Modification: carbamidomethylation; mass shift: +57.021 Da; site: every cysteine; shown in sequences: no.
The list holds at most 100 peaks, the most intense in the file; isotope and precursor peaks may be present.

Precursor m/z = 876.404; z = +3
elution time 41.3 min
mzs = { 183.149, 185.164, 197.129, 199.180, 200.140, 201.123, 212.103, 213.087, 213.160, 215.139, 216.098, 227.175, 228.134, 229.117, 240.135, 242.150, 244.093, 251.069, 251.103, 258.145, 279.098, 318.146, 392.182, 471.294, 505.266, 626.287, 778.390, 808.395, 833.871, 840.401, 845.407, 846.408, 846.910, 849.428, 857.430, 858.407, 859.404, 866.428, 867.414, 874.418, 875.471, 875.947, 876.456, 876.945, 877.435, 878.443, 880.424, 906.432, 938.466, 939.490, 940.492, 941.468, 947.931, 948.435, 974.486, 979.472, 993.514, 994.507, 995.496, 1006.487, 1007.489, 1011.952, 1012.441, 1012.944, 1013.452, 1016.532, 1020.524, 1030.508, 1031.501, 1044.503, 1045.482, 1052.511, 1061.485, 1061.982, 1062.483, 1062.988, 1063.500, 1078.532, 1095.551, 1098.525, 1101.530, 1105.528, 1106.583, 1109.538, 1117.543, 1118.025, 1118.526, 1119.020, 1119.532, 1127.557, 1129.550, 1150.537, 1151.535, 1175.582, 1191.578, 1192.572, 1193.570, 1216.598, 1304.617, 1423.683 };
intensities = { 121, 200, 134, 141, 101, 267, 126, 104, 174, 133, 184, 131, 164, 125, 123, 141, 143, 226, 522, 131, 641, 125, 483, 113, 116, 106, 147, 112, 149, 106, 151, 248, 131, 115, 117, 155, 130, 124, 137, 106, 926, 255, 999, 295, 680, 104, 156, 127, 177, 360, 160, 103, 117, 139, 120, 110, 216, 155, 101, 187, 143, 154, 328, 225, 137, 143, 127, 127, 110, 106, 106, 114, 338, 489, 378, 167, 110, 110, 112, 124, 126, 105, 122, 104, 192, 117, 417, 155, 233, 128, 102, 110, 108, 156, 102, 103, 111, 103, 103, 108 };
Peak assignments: 979.472 (y8+); 833.871 (y14++); 947.931 (y16++ +LD); 1012.441 (y17++ +E); 1061.982 (y18++ +V); 1118.526 (y19++ +L); 279.098 (b2+ +DY); 392.182 (b3+ +L); 505.266 (b4+ +L); 258.145 (y2-H2O+); 251.103 (a2+); 948.435 (y16++ isotope); 1012.944 (y17++ isotope); 1013.452 (y17++ 2nd isotope); 1062.483 (y18++ isotope); 1062.988 (y18++ 2nd isotope); 1119.020 (y19++ isotope)
Match: DYLLVELDERDDGDEFQDALQ(deam)K (confidence 0.25); else DYLLVELDERDDGDEFQ(deam)DALQK (confidence 0.15)
The doubt is over which residue is modified.

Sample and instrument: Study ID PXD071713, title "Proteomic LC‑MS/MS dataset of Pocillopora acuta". Material from Pocillopora acuta was analysed. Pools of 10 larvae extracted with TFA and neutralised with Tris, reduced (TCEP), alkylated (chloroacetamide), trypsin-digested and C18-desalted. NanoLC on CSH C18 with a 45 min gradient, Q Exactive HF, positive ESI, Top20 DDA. Conditions of this sample: material: whole larvae (pool of 10); time: planula larva. The proteins had been digested by trypsin. For these measurements the instrument was Q Exactive HF and fragmentation was done by HCD.